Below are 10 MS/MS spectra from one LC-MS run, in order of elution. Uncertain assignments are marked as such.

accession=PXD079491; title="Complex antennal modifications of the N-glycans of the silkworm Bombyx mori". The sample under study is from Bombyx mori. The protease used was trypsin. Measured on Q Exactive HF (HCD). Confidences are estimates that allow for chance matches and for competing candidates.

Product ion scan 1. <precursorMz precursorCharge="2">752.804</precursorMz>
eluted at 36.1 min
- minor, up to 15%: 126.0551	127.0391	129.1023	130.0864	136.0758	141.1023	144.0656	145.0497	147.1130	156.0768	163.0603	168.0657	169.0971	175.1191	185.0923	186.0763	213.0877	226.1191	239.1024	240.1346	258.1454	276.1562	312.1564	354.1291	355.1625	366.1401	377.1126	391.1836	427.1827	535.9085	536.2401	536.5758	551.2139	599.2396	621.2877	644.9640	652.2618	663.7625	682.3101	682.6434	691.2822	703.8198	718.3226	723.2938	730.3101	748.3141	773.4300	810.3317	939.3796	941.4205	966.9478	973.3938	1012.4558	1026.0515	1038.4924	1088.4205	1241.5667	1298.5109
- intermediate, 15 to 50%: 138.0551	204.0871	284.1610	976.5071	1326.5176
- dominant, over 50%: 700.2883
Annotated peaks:
136.0758 → Y immonium
175.1191 → y1+
240.1346 → b2-H2O+
258.1454 → b2+
355.1625 → b3-H2O+
599.2396 → y4-NH3+
730.3101 → y5+
Sequence: KEDC[+57.0215]NQNYYDR, 90%
Modified residues: carbamidomethylation on C4 | Calculated mass: 1503.6049 Da

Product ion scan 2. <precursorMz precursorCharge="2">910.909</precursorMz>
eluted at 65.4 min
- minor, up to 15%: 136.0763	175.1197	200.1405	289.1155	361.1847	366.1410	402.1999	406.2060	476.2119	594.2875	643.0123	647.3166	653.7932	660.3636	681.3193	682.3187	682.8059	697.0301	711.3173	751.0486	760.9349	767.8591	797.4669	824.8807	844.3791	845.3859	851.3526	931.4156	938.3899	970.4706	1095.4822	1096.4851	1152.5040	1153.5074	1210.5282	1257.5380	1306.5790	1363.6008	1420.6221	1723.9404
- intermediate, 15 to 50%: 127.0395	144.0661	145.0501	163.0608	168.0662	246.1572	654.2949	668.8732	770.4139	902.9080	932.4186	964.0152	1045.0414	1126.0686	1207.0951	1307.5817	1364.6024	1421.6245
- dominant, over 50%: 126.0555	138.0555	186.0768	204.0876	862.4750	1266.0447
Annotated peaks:
136.0763 → Y immonium
175.1197 → y1+
289.1155 → b3+
402.1999 → b4+
406.2060 → y4+
594.2875 → y6+
681.3193 → y7+
844.3791 → y8+
931.4156 → y9+
Sequence: SSNLGGPGGYSYSSTSSGR, 90%
Modified residues: none | Calculated mass: 1819.7973 Da

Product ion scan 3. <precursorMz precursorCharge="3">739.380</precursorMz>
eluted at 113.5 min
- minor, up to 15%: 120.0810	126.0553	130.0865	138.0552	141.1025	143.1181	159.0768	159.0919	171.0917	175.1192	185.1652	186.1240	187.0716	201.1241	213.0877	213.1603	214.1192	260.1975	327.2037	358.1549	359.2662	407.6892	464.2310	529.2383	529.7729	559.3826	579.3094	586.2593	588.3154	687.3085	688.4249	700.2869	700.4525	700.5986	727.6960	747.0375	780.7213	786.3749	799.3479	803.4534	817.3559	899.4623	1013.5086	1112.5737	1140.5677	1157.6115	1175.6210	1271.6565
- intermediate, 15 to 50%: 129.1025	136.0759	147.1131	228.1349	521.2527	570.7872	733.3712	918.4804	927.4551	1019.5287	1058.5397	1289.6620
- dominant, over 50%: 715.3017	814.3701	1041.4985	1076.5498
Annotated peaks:
129.1025 → y1-H2O+
130.0865 → y1-NH3+
147.1131 → y1+
159.0768 → GT internal
185.1652 → VI-CO internal
186.1240 → NV-CO internal
187.0716 → GE internal
201.1241 → SI internal
213.1603 → VI internal
214.1192 → NV internal
228.1349 → IN internal
260.1975 → y2+
327.2037 → VIN internal
358.1549 → b6++
359.2662 → y3+
407.6892 → b7++
464.2310 → b8++
521.2527 → b9++
529.2383 → b4+
529.7729 → y10-H2O++
559.3826 → y5+
570.7872 → b10++
579.3094 → y11-H2O++
586.2593 → b5+
588.3154 → y11++
687.3085 → a6+
688.4249 → y6+
715.3017 → b6+
733.3712 → prec-H2O+++
786.3749 → a7+
803.4534 → y7+
814.3701 → b7+
899.4623 → y17-H2O++
918.4804 → y8+
927.4551 → b8+
1013.5086 → a9+
1019.5287 → y9+
1041.4985 → b9+
1058.5397 → y10-H2O+
1076.5498 → y10+
1112.5737 → a10+
1140.5677 → b10+
1157.6115 → y11-H2O+
1175.6210 → y11+
1271.6565 → y12-H2O+
1289.6620 → y12+
Sequence: RDEQGEVINVGTDDESIVIK, 99%
Modified residues: none | Calculated mass: 2215.0968 Da

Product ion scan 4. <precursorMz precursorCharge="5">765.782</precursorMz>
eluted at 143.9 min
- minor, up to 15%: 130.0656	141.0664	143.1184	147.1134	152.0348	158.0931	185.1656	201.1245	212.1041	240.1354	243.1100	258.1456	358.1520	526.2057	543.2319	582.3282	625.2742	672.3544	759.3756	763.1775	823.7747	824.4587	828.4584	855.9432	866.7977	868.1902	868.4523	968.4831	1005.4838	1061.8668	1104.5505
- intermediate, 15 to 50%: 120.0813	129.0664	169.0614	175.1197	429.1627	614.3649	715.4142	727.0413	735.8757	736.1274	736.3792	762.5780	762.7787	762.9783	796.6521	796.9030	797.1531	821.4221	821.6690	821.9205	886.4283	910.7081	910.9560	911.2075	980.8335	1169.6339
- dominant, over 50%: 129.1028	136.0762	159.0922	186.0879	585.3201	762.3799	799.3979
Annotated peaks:
158.0931 → a2+
159.0922 → W immonium
169.0614 → b2-NH3+
175.1197 → y1+
186.0879 → b2+
243.1100 → b3+
358.1520 → GNW internal
429.1627 → PESD internal
526.2057 → b5-NH3+
543.2319 → b5+
582.3282 → PNEKI internal
585.3201 → y11++
614.3649 → y6+
625.2742 → b6-NH3+
715.4142 → y7+
727.0413 → y20+++
762.3799 → prec-NH3^5
762.5780 → prec-NH3^5 iso1
762.7787 → prec-NH3^5 iso2
762.9783 → prec-NH3^5 iso3
799.3979 → y15++
855.9432 → y16++
980.8335 → y27+++
1061.8668 → y29+++
1169.6339 → y11+
Sequence: GQGNWVGWPGIHLEDPNEKIPESDPNDKTPTAGLR, 90%
Modified residues: none | Calculated mass: 3823.8554 Da

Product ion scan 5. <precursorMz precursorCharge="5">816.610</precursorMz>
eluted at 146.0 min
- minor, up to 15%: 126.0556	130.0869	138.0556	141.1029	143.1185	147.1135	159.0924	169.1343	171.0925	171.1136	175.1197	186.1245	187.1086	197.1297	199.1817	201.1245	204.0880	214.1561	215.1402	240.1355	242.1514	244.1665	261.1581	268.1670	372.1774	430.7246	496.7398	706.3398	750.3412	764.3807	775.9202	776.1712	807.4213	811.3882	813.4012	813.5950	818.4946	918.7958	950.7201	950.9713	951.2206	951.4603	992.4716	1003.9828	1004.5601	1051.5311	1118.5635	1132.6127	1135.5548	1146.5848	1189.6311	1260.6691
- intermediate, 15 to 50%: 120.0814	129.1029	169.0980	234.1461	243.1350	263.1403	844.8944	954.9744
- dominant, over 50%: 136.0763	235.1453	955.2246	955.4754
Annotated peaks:
129.1029 → y1-H2O+
130.0869 → y1-NH3+
136.0763 → Y immonium
147.1135 → y1+
234.1461 → y2+
235.1453 → a2+
263.1403 → b2+
372.1774 → EIE internal
844.8944 → y15++
918.7958 → y26+++
1135.5548 → y21++
1146.5848 → b22++
Sequence: VYPTIHDGEIEAGAVEKPTVANVGSQLQHMC[+57.0215]GLDIDSK, 60%

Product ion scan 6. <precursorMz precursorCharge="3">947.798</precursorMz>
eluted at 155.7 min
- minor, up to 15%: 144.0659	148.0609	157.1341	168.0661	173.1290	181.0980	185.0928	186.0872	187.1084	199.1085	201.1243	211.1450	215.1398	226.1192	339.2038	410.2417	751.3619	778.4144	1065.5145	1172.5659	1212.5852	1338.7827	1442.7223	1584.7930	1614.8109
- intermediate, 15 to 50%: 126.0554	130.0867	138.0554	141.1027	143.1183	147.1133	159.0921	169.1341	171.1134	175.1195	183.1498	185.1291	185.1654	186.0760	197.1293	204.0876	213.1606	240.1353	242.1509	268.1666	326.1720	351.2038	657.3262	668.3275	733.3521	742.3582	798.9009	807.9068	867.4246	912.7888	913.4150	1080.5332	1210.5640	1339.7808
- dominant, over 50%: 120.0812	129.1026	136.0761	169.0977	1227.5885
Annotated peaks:
120.0812 → F immonium
148.0609 → y1+
326.1720 → PID internal
657.3262 → b11++
668.3275 → PIDVNE internal
742.3582 → b13-H2O++
751.3619 → b13++
798.9009 → b14-H2O++
807.9068 → b14++
867.4246 → b7+
1065.5145 → b9+
1210.5640 → y11-NH3+
1212.5852 → b10+
1227.5885 → y11+
1614.8109 → b14+
Sequence: KHEELETPTFTTSIPIDVNELNNAE, 90%
Modified residues: none | Calculated mass: 2840.3716 Da

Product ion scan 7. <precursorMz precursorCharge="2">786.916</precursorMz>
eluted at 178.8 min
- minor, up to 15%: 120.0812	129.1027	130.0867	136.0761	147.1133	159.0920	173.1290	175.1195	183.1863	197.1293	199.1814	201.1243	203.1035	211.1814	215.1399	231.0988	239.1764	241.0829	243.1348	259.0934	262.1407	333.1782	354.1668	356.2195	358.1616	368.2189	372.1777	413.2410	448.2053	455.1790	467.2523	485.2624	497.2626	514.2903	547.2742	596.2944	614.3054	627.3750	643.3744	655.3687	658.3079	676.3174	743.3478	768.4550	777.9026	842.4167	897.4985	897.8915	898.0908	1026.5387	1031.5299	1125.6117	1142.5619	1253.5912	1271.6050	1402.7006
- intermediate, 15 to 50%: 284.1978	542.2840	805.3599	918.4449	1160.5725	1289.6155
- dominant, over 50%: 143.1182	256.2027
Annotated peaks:
129.1027 → y1-H2O+
130.0867 → y1-NH3+
147.1133 → y1+
201.1243 → a2+
333.1782 → y3+
448.2053 → y4+
547.2742 → y5+
596.2944 → b6-H2O+
614.3054 → b6+
777.9026 → prec-H2O++
842.4167 → b8+
1026.5387 → b10+
1125.6117 → b11+
Sequence: DLTNLGLDAIVDEGK, 90%
Modified residues: none | Calculated mass: 1571.8043 Da

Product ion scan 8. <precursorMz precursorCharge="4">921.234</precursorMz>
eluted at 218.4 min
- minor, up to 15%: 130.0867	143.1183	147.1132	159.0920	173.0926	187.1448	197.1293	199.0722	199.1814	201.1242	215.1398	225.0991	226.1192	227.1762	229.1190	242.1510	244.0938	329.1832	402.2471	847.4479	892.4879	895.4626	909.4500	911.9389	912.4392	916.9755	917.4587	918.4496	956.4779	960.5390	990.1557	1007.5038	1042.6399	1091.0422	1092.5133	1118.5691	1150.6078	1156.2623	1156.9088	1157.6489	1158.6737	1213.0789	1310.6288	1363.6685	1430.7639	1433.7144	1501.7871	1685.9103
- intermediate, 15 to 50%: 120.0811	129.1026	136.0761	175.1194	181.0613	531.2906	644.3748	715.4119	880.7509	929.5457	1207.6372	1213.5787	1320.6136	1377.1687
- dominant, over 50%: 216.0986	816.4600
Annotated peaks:
136.0761 → Y immonium
173.0926 → TA internal
175.1194 → y1+
187.1448 → IT-CO internal
197.1293 → IT-H2O internal
199.0722 → b2-NH3+
199.1814 → II-CO internal
201.1242 → VE-CO internal
215.1398 → IT internal
216.0986 → b2+
227.1762 → II internal
229.1190 → VE internal
242.1510 → QI internal
244.0938 → EN internal
329.1832 → b3+
402.2471 → y3+
531.2906 → y4+
644.3748 → y5+
715.4119 → y6+
816.4600 → y7+
880.7509 → b24+++
918.4496 → b25+++
929.5457 → y8+
1091.0422 → b20++
1118.5691 → y30+++
1156.2623 → y31+++
1157.6489 → y10+
1320.6136 → b24++
1377.1687 → b25++
1433.7144 → b26++
1501.7871 → y13+
1685.9103 → y15+
Sequence: SQIQEYVEYHGGAGVQHIAINTEDIITAIENLR, 90%
Modified residues: none | Calculated mass: 3680.8435 Da

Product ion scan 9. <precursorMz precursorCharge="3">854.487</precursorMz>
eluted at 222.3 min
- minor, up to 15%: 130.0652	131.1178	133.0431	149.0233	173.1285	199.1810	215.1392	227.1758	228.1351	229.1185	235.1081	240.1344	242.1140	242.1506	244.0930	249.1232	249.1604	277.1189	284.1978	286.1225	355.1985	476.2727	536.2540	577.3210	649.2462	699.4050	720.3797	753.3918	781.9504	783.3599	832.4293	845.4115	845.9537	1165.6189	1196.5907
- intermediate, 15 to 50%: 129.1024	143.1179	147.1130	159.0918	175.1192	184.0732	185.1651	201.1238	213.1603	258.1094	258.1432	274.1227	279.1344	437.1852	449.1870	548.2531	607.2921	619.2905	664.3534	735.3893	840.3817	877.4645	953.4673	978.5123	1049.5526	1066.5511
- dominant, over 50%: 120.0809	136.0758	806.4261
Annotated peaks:
136.0758 → Y immonium
159.0918 → W immonium
175.1192 → y1+
185.1651 → a2+
213.1603 → b2+
240.1344 → TGV-H2O internal
258.1432 → TGV internal
284.1978 → IIG internal
783.3599 → y5+
840.3817 → y6+
953.4673 → y7+
1066.5511 → y8+
1165.6189 → y9+
Sequence: VLWWSLLQTGVLVIIGYWQMR, 90%
Modified residues: none | Calculated mass: 2560.4028 Da
Likely also present: LC[+57.0215]YVALDFEQEM[+15.9949]ATAAASTSLEK (3+, m/z 855.41): y1+ 147.1130, b2+ 274.1227, b3+ 437.1852, y4+ 476.2727, b4+ 536.2540, y5+ 577.3210, b5+ 607.2921, y6+ 664.3534, b6+ 720.3797, y7+ 735.3893, y8+ 806.4261, y9+ 877.4645, y10+ 978.5123, y11+ 1049.5526, y12+ 1196.5907

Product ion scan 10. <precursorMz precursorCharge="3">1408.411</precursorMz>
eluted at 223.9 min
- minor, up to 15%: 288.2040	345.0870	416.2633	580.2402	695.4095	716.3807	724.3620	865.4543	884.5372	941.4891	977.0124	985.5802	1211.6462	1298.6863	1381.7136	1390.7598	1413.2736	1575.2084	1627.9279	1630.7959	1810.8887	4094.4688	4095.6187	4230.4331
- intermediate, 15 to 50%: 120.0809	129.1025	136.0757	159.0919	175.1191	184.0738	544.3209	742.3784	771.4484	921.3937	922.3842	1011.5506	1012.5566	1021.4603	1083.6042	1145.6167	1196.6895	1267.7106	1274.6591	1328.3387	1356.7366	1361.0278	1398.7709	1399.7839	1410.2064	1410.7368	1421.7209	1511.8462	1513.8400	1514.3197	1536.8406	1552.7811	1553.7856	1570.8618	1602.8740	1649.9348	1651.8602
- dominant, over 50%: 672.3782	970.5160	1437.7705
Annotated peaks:
120.0809 → F immonium
136.0757 → Y immonium
159.0919 → W immonium
175.1191 → y1+
921.3937 → b8+
1437.7705 → y11+
1536.8406 → y12+
1649.9348 → y13+
Sequence: [+42.0106]-SYTNAENVVPTSTFSAINLFYVLLVPAVILWYAYWR, 60%